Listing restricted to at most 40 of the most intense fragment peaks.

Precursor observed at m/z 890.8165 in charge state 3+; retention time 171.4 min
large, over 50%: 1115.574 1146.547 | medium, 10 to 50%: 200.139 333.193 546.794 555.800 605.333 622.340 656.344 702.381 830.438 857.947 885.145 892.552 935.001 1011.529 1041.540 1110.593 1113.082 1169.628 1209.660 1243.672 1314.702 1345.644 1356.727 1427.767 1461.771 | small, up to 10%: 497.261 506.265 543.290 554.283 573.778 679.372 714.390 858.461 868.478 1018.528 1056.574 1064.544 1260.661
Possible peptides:
* SPTTRPVGQSVVFAKPTDLENIWK: 0.90
Chemical formula: C121H192N32O36
Calculated mass: 2669.4177 Da
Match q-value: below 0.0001
Precursor neutral mass: 2669.428 Da
Order taken from the database: S1-R5, P6-S10, T17-D18, L19-N21, W23-K24
Peaks accounted for: 200.139 -> AK internal | 333.193 -> y2 | 497.261 -> b10-18^2+ | 506.265 -> b10^2+ | 543.290 -> b5 | 546.794 -> b11-18^2+ | 555.800 -> b11^2+ | 605.333 -> b12^2+ | 622.340 -> y10^2+ | 714.390 -> b14^2+ | 868.478 -> b17-18^2+ | 885.145 -> prec-17^3+ | 935.001 -> b18^2+ | 1011.529 -> b10 | 1018.528 -> y8 | 1110.593 -> b11 | 1113.082 -> b21^2+ | 1115.574 -> y9 | 1169.628 -> b22^2+ | 1209.660 -> b12 | 1243.672 -> y10 | 1314.702 -> y11 | 1356.727 -> b13 | 1427.767 -> b14 | 1461.771 -> y12

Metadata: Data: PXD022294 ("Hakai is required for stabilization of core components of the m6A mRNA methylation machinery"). The sample was obtained from Drosophila melanogaster. Proteins were digested with trypsin. Fragmentation was carried out by HCD, with Q Exactive Plus as the instrument.